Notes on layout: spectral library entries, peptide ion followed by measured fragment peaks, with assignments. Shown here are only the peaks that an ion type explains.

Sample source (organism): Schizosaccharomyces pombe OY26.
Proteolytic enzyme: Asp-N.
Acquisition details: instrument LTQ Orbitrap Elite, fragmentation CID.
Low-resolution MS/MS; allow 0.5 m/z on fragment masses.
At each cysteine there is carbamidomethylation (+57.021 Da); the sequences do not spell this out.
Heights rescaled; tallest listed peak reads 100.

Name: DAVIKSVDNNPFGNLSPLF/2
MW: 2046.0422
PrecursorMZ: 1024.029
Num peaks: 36
376.2 52 y3
377.4 12 y3 13C
399.3 10 b4
463.4 18 y4
614.3 12 b6
695.5 25 b7-H2O
696.6 12 b7-H2O 13C
713.6 15 b7
747.5 11 y7
793.0 21 b15++
828.3 53 b8
836.5 21 b16++
924.5 24 b9-H2O
925.5 16 b9-H2O 13C
941.6 10 b18++
942.4 21 b9
991.7 82 y9
992.7 59 y9 13C
1039.5 11 b10-NH3
1056.6 29 b10
1057.6 17 b10 13C
1219.7 18 y11
1300.8 19 b12
1334.7 25 y12
1335.8 13 y12 13C
1357.6 13 b13
1520.9 19 y14
1521.9 19 y14 13C
1584.9 48 b15
1586.0 43 b15 13C
1648.9 11 y15
1649.9 12 y15 13C
1655.0 34 b16-NH3
1656.0 14 b16-NH3 13C
1672.0 100 b16
1673.0 91 b16 13C
ID confidence: near certain, 99%